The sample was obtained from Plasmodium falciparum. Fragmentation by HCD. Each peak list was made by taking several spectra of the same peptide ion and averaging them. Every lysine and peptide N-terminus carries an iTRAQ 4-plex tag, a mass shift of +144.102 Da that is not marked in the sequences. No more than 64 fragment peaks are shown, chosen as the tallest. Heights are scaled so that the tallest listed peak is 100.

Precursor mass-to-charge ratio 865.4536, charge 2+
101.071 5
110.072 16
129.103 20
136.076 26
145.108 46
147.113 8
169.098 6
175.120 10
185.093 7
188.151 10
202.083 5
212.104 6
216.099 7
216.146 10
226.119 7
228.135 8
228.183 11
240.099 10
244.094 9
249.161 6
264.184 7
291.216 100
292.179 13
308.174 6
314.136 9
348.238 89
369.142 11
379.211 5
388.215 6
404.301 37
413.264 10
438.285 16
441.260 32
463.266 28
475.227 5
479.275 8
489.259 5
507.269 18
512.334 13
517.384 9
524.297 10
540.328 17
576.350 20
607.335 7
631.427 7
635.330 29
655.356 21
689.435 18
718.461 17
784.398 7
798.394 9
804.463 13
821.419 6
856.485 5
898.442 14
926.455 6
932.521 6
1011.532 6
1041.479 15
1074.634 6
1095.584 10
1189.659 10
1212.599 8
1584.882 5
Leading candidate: FSQQYQDIIDGK (0.99)
Modifications: only the fixed ones
Theoretical neutral mass: 1728.8926 Da
Order not fixed by the main ion series: none
Labelled peaks: 291.216 y1, 348.238 y2, 145.108 intact tag, 635.330 b4, 463.266 y3, 136.076 Imm-Y, 576.350 y4, 507.269 b3, 689.435 y5, 1041.479 b7, 292.179 b1, 804.463 y6, 1095.584 y8, 798.394 b5, 244.094 int(QD), 479.275 a3, 264.184 a1, 607.335 a4, 216.099 int(SQ), 932.521 y7, 926.455 b6, 379.211 b2, 101.071 Imm-Q, 489.259 b3-H2O